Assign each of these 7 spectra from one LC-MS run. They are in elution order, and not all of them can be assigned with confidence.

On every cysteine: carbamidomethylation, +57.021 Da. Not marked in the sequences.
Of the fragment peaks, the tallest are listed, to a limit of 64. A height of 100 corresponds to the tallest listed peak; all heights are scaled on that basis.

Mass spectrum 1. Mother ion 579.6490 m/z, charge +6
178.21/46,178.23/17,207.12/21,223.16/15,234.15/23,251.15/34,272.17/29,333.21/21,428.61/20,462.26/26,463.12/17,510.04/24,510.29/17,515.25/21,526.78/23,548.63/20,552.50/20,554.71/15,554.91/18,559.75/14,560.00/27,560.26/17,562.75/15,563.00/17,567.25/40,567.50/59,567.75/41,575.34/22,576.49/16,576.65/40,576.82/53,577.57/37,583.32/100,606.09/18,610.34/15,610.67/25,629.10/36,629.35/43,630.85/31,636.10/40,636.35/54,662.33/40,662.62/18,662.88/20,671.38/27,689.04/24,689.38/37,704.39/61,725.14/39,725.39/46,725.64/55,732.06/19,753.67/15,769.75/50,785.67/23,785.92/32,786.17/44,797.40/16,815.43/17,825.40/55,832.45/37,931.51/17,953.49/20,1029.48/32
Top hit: SSRPSFYKVILGAHREVHLEPHVQEIEVSK via the M+1 peak 0.99
Monoisotopic mass: 3470.8423 Da
Intensity explained: 43%
Cleavages seen: 18 of 29
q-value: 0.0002
Protein's organism: Macaca mulatta
Observed mass: 3471.850 Da (M+1 peak)
Marked peaks: 234.15: y2, 333.21: y3, 462.26: y4, 575.34: y5, 704.39: y6, 832.45: y7, 931.51: y8, 548.63: y14³⁺, 689.38: y17³⁺, 732.06: y19³⁺, 515.25: b5, 662.33: b6, 825.40: b7, 953.49: b8, 526.78: b9²⁺, 583.32: b10²⁺, 610.34: b16³⁺, 689.04: b18³⁺, 769.75: b20³⁺, 815.43: y7-NH3, 630.85: b11-H2O²⁺, 797.40: a7, 576.49: p-H2O⁶⁺, 576.65: p-NH3⁶⁺, 576.82: p-NH3⁶⁺ M+1, 610.67: b16³⁺ M+1

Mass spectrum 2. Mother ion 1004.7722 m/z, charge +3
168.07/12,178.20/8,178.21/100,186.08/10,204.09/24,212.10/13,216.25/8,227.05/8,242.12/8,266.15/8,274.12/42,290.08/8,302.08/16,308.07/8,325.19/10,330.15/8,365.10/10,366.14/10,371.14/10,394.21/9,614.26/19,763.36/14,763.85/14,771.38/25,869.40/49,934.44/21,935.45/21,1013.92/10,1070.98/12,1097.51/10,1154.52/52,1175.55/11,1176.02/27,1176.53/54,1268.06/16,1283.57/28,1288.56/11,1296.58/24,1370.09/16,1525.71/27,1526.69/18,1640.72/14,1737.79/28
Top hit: LCM[Oxidation]GPSPNLCEPN[Deamidated]NKEGYYGYTGAFR 0.80 or LCM[Oxidation]GPSPNLCEPNN[Deamidated]KEGYYGYTGAFR 0.20
The peaks do not settle the modification site.
Observed mass: 3011.295 Da
Marked peaks under the best match: 771.38: y7, 934.44: y8, 1097.51: y9, 1154.52: y10, 1283.57: y11, 1525.71: y13, 763.36: y13²⁺, 1640.72: y14, 1737.79: y15, 869.40: y15²⁺, 1013.92: y17²⁺, 1176.02: y20²⁺, 1268.06: y22²⁺, 1296.58: y23²⁺, 1370.09: y24²⁺, 274.12: b2, 212.10: internal PN, 242.12: internal GPS, 290.08: internal CE, 308.07: internal CM[Oxidation], 325.19: internal PNL, 365.10: internal CM[Oxidation]G, 614.26: internal PNLCE, 935.45: y8 M+1, 1176.53: y20²⁺ M+1

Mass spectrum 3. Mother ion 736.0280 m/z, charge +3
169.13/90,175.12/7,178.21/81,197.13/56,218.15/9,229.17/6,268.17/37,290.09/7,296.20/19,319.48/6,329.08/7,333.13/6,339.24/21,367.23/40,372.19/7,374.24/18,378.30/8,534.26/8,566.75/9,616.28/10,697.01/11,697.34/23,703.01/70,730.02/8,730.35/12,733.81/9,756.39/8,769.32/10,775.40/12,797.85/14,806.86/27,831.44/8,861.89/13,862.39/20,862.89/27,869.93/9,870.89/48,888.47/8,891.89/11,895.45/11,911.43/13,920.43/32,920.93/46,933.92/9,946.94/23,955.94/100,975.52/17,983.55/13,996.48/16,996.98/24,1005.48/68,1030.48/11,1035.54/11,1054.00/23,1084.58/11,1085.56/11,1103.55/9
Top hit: VPVAVQGEDAVQSLTQGDGVAK + a calcium ion in place of two protons (+37.947 Da) (site open) 0.90
Observed mass: 2205.062 Da
Marked peaks: 218.15: y2, 374.24: y4, 775.40: y8, 888.47: y9, 975.52: y10, 806.86: y16²⁺, 870.89: y17²⁺, 920.43: y18²⁺, 955.94: y19²⁺, 1005.48: y20²⁺, 1054.00: y21²⁺, 703.01: y21³⁺, 197.13: b2, 296.20: b3, 367.23: b4, 1085.56: y11-H2O, 797.85: y16-H2O²⁺, 861.89: y17-H2O²⁺, 862.39: y17-NH3²⁺, 911.43: y18-H2O²⁺, 946.94: y19-H2O²⁺, 996.48: y20-H2O²⁺, 996.98: y20-NH3²⁺, 169.13: a2, 339.24: a4, 730.02: p-H2O³⁺, 730.35: p-NH3³⁺, 268.17: internal PVA, 862.89: y17-NH3²⁺ M+1, 920.93: y18²⁺ M+1

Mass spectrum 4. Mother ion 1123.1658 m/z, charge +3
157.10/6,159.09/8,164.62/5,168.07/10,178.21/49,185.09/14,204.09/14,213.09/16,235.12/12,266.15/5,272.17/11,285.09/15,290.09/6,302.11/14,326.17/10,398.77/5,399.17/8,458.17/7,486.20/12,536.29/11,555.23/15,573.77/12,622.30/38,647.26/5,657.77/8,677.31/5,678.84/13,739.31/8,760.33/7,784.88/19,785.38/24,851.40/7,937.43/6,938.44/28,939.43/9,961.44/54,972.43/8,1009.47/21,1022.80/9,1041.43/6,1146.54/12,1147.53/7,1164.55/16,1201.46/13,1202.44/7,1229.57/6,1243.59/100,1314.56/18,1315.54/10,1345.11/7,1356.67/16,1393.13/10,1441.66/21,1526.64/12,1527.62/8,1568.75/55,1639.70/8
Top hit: WDPSPPACEPSSCTNLPDIPHASWETYPR 0.99
Monoisotopic mass: 3366.4710 Da
Intensity explained: 63%
Cleavages seen: 14 of 28
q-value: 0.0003
Observed mass: 3366.476 Da
Marked peaks: 272.17: y2, 536.29: y4, 851.40: y6, 938.44: y7, 1009.47: y8, 1146.54: y9, 573.77: y9²⁺, 1243.59: y10, 622.30: y10²⁺, 1356.67: y11, 678.84: y11²⁺, 1568.75: y13, 784.88: y13²⁺, 1164.55: y20²⁺, 1393.13: y24²⁺, 1441.66: y25²⁺, 1022.80: y27³⁺, 302.11: b2, 399.17: b3, 486.20: b4, 157.10: internal PS-CO, 185.09: internal PS, 213.09: internal DP, 235.12: internal PH, 266.15: internal PPA, 326.17: internal LPD, 458.17: internal PACE, 555.23: internal PPACE, 159.09: Imm-W, 785.38: y13²⁺ M+1

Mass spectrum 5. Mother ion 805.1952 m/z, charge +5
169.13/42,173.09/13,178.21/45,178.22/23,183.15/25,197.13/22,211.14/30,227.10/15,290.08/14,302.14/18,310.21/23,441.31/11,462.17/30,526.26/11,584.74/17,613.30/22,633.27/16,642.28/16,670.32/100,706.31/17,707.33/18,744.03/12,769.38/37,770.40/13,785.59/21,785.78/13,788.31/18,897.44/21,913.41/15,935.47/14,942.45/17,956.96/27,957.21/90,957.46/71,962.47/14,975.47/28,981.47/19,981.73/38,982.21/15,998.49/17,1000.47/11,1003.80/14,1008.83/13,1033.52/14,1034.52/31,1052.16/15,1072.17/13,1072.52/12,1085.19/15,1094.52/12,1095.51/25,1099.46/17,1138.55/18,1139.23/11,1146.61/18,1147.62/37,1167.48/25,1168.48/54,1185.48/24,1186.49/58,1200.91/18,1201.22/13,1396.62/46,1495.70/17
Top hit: VPPEWKALTDMQQMRMELERPGGNEVTQVGSTSYR via the M+1 peak 0.90
Monoisotopic mass: 4019.9292 Da
Intensity explained: 23%
Cleavages seen: 10 of 34
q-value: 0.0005
Observed mass: 4020.940 Da (M+1 peak)
Marked peaks: 526.26: y4, 613.30: y5, 670.32: y6, 769.38: y7, 897.44: y8, 998.49: y9, 975.47: y18²⁺, 1000.47: y26³⁺, 1095.51: y29³⁺, 197.13: b2, 981.47: y9-NH3, 169.13: a2

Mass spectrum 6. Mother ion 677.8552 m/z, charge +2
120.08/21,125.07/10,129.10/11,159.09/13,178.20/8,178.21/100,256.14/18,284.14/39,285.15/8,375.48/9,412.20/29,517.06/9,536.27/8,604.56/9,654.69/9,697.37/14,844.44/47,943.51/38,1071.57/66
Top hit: PWQVFTNIHGR 0.90
Monoisotopic mass: 1353.6942 Da
Intensity explained: 61%
Cleavages seen: 4 of 10
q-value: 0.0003
Protein's organism: Macaca mulatta
Observed mass: 1353.696 Da
Marked peaks: 697.37: y6, 844.44: y7, 943.51: y8, 1071.57: y9, 284.14: b2, 412.20: b3, 256.14: a2, 120.08: Imm-F, 159.09: Imm-W

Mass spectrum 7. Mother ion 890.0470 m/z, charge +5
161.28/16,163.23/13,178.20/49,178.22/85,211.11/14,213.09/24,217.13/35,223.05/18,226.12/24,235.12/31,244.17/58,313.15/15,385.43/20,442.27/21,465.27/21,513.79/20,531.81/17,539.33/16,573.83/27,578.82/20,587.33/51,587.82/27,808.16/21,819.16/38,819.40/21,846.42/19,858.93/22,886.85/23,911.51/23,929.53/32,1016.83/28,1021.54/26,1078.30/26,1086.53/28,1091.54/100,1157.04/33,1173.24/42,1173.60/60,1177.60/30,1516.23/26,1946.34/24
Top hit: HPLKPDIQPFPQSASESCPGKFKSEFSQLSNFFTHSLPK via the M+1 peak 0.60 or anything else 0.40
Observed mass: 4445.199 Da (M+1 peak)
Marked peaks: 244.17: y2, 1177.60: y10, 1091.54: y29³⁺, 235.12: b2, 929.53: b8, 465.27: b8²⁺, 513.79: b9²⁺, 587.33: b10²⁺, 911.51: b8-H2O, 578.82: b10-NH3²⁺, 313.15: internal PQS

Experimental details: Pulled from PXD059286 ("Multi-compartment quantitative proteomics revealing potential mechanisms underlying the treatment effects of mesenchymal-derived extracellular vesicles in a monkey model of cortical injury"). The analysed material came from Macaca mulatta. The sample: material: depleted plasma; health: cortical injury of primary motor cortex; time: 14 days after injury (before second infusion). Digestion: trypsin. Spectra were acquired by HCD fragmentation; the instrument was Orbitrap Fusion Lumos.